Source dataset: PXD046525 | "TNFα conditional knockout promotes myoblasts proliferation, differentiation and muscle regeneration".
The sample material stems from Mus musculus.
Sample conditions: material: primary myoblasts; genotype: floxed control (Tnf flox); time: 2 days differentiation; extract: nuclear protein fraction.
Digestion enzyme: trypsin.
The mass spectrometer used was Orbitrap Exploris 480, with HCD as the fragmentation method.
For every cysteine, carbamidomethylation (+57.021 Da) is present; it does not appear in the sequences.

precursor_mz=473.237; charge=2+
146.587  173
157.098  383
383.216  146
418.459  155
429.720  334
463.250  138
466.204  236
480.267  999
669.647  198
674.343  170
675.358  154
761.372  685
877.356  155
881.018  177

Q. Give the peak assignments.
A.
y3 +HAR: 383.216
y4 +P: 480.267
y6 +GH: 674.343
y7 +S: 761.372
y8++ +P: 429.720
b5: 466.204
y4-NH3: 463.250
a2: 157.098

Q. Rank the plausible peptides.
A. SPSGHPHAR
Certainty: 99%

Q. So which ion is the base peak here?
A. The signal at m/z 480.267 corresponds to y4, namely the last 4 residues (PHAR), charge 1+.